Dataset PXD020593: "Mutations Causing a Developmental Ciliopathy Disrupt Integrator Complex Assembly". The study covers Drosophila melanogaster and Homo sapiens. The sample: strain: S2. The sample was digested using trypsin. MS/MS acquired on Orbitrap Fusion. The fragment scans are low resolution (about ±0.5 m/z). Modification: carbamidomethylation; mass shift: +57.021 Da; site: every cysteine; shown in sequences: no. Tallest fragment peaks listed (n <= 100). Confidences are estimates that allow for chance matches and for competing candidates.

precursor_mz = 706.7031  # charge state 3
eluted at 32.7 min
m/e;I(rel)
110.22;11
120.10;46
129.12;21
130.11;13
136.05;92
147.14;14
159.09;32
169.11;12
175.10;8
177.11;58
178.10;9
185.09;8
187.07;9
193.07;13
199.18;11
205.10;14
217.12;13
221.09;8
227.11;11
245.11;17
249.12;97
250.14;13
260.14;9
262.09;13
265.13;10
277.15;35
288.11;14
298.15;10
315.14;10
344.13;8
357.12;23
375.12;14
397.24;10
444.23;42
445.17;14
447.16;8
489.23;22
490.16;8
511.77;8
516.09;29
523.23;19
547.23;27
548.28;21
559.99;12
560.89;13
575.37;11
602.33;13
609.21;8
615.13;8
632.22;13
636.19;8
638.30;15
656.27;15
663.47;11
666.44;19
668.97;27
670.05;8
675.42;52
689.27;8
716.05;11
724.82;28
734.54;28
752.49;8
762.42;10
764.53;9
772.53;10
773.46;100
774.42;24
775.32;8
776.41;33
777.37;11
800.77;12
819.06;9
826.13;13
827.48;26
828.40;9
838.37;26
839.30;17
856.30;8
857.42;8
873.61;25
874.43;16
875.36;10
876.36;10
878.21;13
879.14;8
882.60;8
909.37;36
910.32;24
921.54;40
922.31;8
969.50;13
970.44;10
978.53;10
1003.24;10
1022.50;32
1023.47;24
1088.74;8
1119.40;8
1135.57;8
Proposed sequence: LYSTWMGGSILASLDTFKK
Estimated confidence: 0.99
PTMs: none | Formula: C98H152N22O28S | Error: +0.4 ppm | Share of listed intensity explained: 37% | Species: Drosophila melanogaster
Annotation:
- 120.10: immonium F
- 136.05: immonium Y
- 147.14: y1
- 159.09: immonium W
- 249.12: a2
- 277.15: b2
- 447.16: b4-H2O
- 511.77: y9++
- 523.23: y4
- 638.30: y5
- 675.42: b13-H2O++
- 734.54: y14++
- 827.48: y15++
- 838.37: y7
- 878.21: y16++ or b8-H2O
- 909.37: y8
- 910.32: y8 isotope
- 921.54: y17++
- 1003.24: y18++
- 1022.50: y9
- 1023.47: y9 isotope
- 1135.57: y10